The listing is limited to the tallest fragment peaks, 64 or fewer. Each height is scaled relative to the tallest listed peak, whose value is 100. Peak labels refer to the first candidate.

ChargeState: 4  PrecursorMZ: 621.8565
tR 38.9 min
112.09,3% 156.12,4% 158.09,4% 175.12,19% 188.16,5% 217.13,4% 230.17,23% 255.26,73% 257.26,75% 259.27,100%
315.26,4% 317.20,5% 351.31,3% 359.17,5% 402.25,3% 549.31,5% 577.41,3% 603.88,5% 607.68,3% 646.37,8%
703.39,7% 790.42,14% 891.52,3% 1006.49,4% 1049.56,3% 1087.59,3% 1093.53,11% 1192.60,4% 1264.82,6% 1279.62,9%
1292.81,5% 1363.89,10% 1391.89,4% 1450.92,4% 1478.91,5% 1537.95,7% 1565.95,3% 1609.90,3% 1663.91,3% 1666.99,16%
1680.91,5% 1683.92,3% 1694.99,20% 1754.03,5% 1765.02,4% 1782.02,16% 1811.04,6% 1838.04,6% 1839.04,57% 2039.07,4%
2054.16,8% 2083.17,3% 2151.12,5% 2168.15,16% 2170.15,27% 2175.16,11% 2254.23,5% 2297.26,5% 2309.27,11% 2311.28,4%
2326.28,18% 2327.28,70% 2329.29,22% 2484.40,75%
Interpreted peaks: 175.12 is y1+; 402.25 is y3+; 549.31 is y4+; 646.37 is y5+; 703.39 is y6+; 790.42 is y7+; 1006.49 is y9+; 1093.53 is y10+; 1192.60 is y11+; 1279.62 is y12+; 317.20 is b1+; 1292.81 is b6+; 1391.89 is b7+; 1478.91 is b8+; 1565.95 is b9+; 1694.99 is b10+; 1782.02 is b11+; 891.52 is b11++; 1839.04 is b12+; 2083.17 is b14+; 158.09 is y1-NH3+; 1264.82 is a6+; 1363.89 is a7+; 1450.92 is a8+; 1537.95 is a9+; 1666.99 is a10+; 1754.03 is a11+; 1811.04 is a12+; 2484.40 is p+; 359.17 is internal PFN; 112.09 is R-NH3 immonium; 230.17 is whole tag
Best candidate: (+229.16)-SSSK(+229.16)K(+229.16)SVSSESGPFNLR
Estimated confidence: high, 99%
PTMs: a TMT 6/10/11-plex tag on the N-terminus, a TMT 6/10/11-plex tag on K4 and a TMT 6/10/11-plex tag on K5
Formula: C99[13C]12H185N26[15N]3O34
Precursor error: +0.7 ppm
Intensity explained: 42%
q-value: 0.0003

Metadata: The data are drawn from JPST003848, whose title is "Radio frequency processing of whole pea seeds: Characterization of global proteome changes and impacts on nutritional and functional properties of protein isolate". The biological source of the sample is Lathyrus oleraceus subsp. oleraceus. Sample conditions: material: seed protein isolate. The protein sample was treated with trypsin for digestion. Instrument for these spectra: Q Exactive.